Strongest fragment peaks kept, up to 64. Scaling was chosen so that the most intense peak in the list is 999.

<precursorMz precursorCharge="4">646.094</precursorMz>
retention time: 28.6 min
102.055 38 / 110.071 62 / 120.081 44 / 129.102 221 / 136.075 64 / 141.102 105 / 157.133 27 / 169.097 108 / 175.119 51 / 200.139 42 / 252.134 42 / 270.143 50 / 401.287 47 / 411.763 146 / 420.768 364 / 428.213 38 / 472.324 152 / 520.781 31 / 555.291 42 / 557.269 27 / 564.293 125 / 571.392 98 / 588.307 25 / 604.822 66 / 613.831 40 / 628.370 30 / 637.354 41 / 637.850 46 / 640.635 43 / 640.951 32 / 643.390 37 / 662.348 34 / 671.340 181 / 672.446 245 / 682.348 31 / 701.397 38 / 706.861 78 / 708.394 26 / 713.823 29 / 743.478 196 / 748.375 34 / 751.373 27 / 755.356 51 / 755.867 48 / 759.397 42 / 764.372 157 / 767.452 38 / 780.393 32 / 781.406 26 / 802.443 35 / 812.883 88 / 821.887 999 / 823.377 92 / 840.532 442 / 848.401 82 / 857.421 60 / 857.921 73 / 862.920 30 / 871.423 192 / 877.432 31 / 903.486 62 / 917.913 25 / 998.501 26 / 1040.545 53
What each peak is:
y1 +R: 175.119
y3 +LI: 401.287
y4 +A: 472.324
y5 +V: 571.392
y6 +T: 672.446
y7 +A: 743.478
y8 +P: 840.532
y8++: 420.768
b6: 588.307
b7 +I: 701.397
b8 +T: 802.443
b9 +T: 903.486
b10 +H: 1040.545
b10++: 520.781
b11++ +S: 564.293
b12++ +V: 613.831
b13++ +D: 671.340
b14++ +A: 706.861
b15++ +D: 764.372
b16++ +D: 821.887
b17++ +V: 871.423
y8-H2O++: 411.763
b11-H2O++: 555.291
b12-H2O++: 604.822
b15-NH3++: 755.867
b16-H2O++: 812.883
int(PA-CO): 141.102
int(PA): 169.097
int(PAT-H2O): 252.134
int(PAT): 270.143
imm. H: 110.071
Proposed peptide: SRTGVSITTHSVDADDVPATVALIR, 99%
Modifications: none | Monoisotopic mass: 2580.3507 Da | Backbone bonds with an ion: 18 of 24 | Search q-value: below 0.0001 | From protein: Saccharopine dehydrogenase (Amuc_0148, B2ULU8) | Taxon: Akkermansia muciniphila | Observed mass: 2580.347 Da

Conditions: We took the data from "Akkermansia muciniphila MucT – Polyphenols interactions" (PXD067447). Origin (species): Akkermansia muciniphila ATCC BAA-835. Recorded for this sample: strain: MucT (ATCC BAA-835); material: cells; medium: basal medium; treatment: vehicle control; time: 21 h. Proteins were cut into peptides with trypsin. Instrument used: Orbitrap Exploris 480. Fragmentation used: HCD.